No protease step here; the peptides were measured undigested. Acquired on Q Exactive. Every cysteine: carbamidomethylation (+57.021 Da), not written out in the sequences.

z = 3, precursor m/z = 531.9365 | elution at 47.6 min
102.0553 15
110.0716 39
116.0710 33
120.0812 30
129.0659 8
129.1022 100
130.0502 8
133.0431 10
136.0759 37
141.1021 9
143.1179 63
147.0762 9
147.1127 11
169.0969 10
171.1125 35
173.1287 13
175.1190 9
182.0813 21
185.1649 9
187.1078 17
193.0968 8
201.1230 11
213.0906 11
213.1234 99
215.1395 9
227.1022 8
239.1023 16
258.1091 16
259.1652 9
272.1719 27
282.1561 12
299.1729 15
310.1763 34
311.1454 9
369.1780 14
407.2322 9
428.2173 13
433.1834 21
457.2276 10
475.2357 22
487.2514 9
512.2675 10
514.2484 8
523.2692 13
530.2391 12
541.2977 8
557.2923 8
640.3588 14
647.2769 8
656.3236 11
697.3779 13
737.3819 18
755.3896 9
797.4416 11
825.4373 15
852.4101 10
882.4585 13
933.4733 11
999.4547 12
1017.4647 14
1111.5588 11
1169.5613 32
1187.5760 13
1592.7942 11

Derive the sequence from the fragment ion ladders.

The neutral mass calculated from the precursor m/z 531.9365 and charge 3+ is 1592.788 Da.

y fragments, read from the C-terminus, starting with one water and one proton (19.018):
y1 116.0710: +97.0532 = P
y2 213.1234: +97.0524 = P
y3 310.1763: +97.0529 = P
y4 407.2322: +97.0559 = P
Delta mass, final y ion to intact peptide (MH+): 1186.56 = a gap of unknown composition

b-ion series, N-terminus onward, starting at 1.007 (a proton):
b2 171.1125: +170.1052 = a gap (could be A + V, or G + L/I, in either order)
b3 299.1729: +128.0604 = Q
b4 428.2173: +129.0444 = E
b5 541.2977: +113.0804 = L/I
b6 656.3236: +115.0259 = D
b7 755.3896: +99.0660 = V
b 1187.5760: +432.1864 = a gap of unknown composition

The steps fix (170.1052 Da)QELDV(432.1864 Da)PPPP, where a mass stands for residues that they leave open. Leu and Ile weigh the same, so both are written L.

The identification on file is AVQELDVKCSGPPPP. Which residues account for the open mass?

AV accounts for the 170.1052 gap (calc. 170.106).
KC[Carbamidomethyl]SG accounts for the 432.1864 gap (calc. 432.179).
The whole peptide comes to 1592.787 Da, against 1592.788 measured.

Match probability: 0.99
Fragment annotation: 102.06 (immonium E); 116.07 (y(1)); 133.04 (immonium C(cam)); 143.12 (a(2)); 171.11 (b(2)); 213.12 (y(2)); 299.17 (b(3)); 310.18 (y(3)); 407.23 (y(4)); 428.22 (b(4)); 433.18 (internal-KCSG); 457.23 (internal-ELDV); 475.24 (y(13)+++); 541.30 (b(5)); 656.32 (b(6)); 737.38 (b(7)-H2O); 755.39 (b(7)); 1169.56 (b(11)-H2O); 1187.58 (b(11))